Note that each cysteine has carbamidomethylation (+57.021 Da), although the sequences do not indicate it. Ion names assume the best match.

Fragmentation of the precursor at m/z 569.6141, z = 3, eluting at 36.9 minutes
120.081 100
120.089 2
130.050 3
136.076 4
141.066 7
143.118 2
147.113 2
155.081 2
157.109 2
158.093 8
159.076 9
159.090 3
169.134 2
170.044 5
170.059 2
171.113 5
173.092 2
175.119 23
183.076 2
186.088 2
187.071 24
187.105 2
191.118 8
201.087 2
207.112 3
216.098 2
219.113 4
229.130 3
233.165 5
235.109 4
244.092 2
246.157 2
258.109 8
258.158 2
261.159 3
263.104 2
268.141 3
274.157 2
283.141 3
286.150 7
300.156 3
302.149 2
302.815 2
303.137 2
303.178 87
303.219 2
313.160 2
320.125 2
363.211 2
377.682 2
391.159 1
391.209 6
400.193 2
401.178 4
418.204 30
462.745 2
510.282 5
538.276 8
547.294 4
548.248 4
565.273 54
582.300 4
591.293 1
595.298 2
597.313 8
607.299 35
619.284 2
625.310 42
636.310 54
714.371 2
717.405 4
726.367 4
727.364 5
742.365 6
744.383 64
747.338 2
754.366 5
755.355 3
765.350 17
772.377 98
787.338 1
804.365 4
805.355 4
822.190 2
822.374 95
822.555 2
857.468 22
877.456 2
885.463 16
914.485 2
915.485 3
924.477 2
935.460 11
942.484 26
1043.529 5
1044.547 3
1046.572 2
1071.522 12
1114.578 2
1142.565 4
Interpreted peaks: 120.081 is immonium F | 772.377 is b6 | 822.374 is y8 | 303.178 is y3 | 744.383 is a6 | 636.310 is y6 | 565.273 is y5 | 625.310 is b5 | 607.299 is b5-H2O | 418.204 is y4 | 942.484 is b8 | 187.071 is internal-GE | 175.119 is y1 | 857.468 is a7 | 765.350 is y7 | 885.463 is b7 | 1071.522 is b9 | 935.460 is y9 | 159.076 is internal-GE-CO | 538.276 is b4 | 191.118 is internal-AF-CO | 158.093 is y1-NH3 | 258.109 is internal-GEA | 597.313 is a5 | 286.150 is y3-NH3 | 391.209 is b3 | 1043.529 is a9 | 171.113 is internal-LG | 233.165 is internal-FL-CO | 754.366 is b6-H2O | 510.282 is a4 | 804.365 is y8-H2O | 401.178 is y4-NH3 | 1142.565 is b10 | 219.113 is internal-AF | 548.248 is y5-NH3 | 805.355 is y8-NH3 | 235.109 is internal-SF | 300.156 is internal-LGE | 261.159 is internal-FL | 229.130 is y2-NH3 | 283.141 is y5²⁺ | 207.112 is internal-SF-CO | 915.485 is a8+i | 755.355 is b6-NH3 | 914.485 is a8 | 157.109 is y1-H2O | 363.211 is a3 | 320.125 is internal-FDG | 143.118 is internal-LG-CO | 747.338 is y7-H2O | 263.104 is internal-FD | 246.157 is y2 | 619.284 is y6-NH3 | 201.087 is internal-EA | 183.076 is internal-EA-H2O | 462.745 is b8-H2O²⁺ | 187.105 is b3-H2O²⁺ | 173.092 is internal-EA-CO | 313.160 is b5²⁺ | 244.092 is internal-DGA | 400.193 is y4-H2O | 924.477 is b8-H2O | 391.159 is internal-AFDG
Plausible peptides: {"RSFFSFLGEAFDGAR": "high"}
Chemical formula: C79H111N21O22
Calculated mass: 1705.8213 Da
Share of listed intensity explained: 91%
Bonds covered: 12 of 14
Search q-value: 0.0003
Cleavage: one end was not made by the enzyme
Order taken from the database: R1-F3

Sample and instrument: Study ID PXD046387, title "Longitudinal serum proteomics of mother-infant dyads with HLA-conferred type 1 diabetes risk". Biological source: Homo sapiens. Serum proteomes were profiled longitudinally in mother-infant dyads with HLA-conferred type 1 diabetes susceptibility, where infants were weaned to extensively hydrolyzed or regular infant formula. Maternal samples were taken in pregnancy, at delivery and postpartum, and infant samples from cord blood onward, to study feeding effects, dyad correlations and perinatal and age-related changes. Experimental condition: material: serum; clinical group: HLA-conferred type 1 diabetes risk; time: time of delivery. The sample was digested using trypsin. The instrument in this experiment was Q Exactive HF; ions were fragmented by HCD.